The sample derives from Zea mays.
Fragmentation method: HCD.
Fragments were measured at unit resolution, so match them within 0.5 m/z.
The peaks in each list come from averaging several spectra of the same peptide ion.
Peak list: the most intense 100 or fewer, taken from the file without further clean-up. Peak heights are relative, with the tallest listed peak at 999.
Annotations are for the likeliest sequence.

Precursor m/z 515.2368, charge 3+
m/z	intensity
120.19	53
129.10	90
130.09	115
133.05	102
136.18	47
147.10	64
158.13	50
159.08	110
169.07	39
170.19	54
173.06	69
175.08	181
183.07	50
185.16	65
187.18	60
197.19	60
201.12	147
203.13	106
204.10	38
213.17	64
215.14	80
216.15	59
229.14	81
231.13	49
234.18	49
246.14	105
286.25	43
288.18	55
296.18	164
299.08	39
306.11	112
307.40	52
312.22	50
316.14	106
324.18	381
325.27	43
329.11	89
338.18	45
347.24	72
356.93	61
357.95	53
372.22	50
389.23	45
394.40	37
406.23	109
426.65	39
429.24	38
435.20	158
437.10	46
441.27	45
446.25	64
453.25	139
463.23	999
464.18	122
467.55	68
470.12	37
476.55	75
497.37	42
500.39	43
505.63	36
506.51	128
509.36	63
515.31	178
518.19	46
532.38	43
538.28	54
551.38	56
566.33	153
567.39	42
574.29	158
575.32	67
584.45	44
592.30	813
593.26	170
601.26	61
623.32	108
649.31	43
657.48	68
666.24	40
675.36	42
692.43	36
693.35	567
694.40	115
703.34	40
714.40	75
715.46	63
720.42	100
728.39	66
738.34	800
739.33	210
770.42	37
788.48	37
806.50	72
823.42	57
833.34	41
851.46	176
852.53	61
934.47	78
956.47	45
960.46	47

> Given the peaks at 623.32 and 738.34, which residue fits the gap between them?
Difference 115.02, in line with aspartate (D) (residue mass 115.03).

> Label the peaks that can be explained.
| m/z | ion |
|---|---|
| 175.08 | y1 |
| 246.14 | y2 |
| 406.23 | y3 |
| 463.23 | y4 |
| 592.30 | y5 |
| 693.35 | y6 |
| 347.24 | y6(2+) |
| 806.50 | y7 |
| 324.18 | b2 |
| 453.25 | b3 |
| 566.33 | b4 |
| 623.32 | b5 |
| 738.34 | b6 |
| 851.46 | b7 |
| 229.14 | y2-17 |
| 389.23 | y3-17 |
| 446.25 | y4-17 |
| 574.29 | y5-18 |
| 306.11 | b2-18 |
| 435.20 | b3-18 |
| 296.18 | a2 |
| 159.08 | imm(W) |
| 464.18 | y4 M+1 |
| 567.39 | b4 M+1 |
| 593.26 | y5 M+1 |
| 694.40 | y6 M+1 |
| 739.33 | b6 M+1 |
| 852.53 | b7 M+1 |

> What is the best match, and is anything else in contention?
HWELGDLTEGC(cam)AR
Estimated confidence: almost certain, 99%
Not ruled out: none

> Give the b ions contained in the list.
b2, b3, b4, b5, b6 and b7.

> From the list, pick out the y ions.
y1, y2, y3, y4, y5, y6 and y7.

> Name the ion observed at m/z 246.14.
Assignment for m/z 246.14: y2, i.e. the last 2 residues (AR), charge 1+.